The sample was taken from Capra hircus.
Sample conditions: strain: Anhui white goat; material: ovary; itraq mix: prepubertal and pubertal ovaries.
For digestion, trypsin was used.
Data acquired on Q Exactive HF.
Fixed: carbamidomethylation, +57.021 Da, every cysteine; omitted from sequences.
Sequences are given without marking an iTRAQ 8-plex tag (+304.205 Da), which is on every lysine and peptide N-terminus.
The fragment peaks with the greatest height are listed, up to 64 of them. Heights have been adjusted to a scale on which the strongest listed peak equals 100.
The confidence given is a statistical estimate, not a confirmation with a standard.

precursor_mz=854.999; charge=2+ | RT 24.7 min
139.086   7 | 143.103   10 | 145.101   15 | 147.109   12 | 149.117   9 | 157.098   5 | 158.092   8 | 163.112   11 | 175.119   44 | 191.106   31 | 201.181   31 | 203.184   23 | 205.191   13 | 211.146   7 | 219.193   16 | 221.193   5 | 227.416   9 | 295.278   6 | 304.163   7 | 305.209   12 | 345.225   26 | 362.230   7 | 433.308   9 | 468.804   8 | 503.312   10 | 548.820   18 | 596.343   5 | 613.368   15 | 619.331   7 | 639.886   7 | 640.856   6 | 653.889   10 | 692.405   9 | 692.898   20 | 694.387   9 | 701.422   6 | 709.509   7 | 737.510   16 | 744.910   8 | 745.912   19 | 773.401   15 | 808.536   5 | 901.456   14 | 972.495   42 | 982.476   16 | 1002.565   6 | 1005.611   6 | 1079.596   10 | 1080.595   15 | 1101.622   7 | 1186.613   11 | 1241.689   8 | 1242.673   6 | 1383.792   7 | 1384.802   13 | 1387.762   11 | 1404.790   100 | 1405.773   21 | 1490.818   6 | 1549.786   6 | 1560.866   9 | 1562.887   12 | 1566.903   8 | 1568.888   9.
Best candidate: KAQCPIVER (almost certain)
Modifications: only the fixed ones
Chemical formula: C60[13C]14H129N21[15N]2O20S
Theoretical neutral mass: 1707.9915 Da
Precursor neutral mass: 1707.983 Da
Fragment assignments:
158.092: y1-NH3
175.119: y1
304.163: y2
548.820: b4++
596.343: y5-NH3
613.368: y5
653.889: b6++
709.509: a1
737.510: b1
773.401: y6
808.536: b2
901.456: y7
972.495: y8
1079.596: b4-NH3